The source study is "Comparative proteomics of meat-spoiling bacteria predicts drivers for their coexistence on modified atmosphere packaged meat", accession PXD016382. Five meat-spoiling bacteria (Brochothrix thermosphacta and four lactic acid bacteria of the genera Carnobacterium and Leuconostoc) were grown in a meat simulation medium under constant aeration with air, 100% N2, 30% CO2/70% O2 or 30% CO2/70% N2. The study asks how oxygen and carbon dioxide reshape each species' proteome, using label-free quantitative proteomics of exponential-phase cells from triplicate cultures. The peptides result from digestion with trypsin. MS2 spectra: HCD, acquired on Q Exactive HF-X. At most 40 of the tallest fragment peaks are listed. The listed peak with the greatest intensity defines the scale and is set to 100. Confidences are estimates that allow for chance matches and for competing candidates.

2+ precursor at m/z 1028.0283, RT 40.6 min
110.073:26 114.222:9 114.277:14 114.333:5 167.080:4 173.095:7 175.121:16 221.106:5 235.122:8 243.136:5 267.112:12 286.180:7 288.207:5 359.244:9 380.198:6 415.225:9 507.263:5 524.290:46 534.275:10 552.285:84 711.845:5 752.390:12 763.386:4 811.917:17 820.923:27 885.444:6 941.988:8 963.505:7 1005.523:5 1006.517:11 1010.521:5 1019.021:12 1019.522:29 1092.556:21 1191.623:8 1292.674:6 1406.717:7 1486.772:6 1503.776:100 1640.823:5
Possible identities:
* TALEHPNTVSNFQQEAIR (high)
Chemical formula: C88H139N27O30
Precursor error: +11.6 ppm
Matched intensity: 89%
Bonds covered: 12 of 17
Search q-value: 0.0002
Species: Carnobacterium maltaromaticum
Peak identities: 110.073 -> imm H, 173.095 -> b_2, 175.121 -> y_1, 235.122 -> int HP, 243.136 -> int LE, 267.112 -> int EH, 286.180 -> b_3, 288.207 -> y_2, 359.244 -> y_3, 380.198 -> int LEH, 415.225 -> b_4, 524.290 -> a_5, 534.275 -> b_5-H2O, 552.285 -> b_5, 711.845 -> b_13-NH3++, 752.390 -> y_13++, 763.386 -> b_7, 811.917 -> y_14-H2O++, 820.923 -> y_14++, 885.444 -> y_15++, 941.988 -> y_16++, 963.505 -> b_9, 1005.523 -> y_8, 1019.021 -> precursor-H2O++, 1019.522 -> precursor-NH3++, 1092.556 -> y_9, 1191.623 -> y_10, 1292.674 -> y_11, 1406.717 -> y_12, 1503.776 -> y_13, 1640.823 -> y_14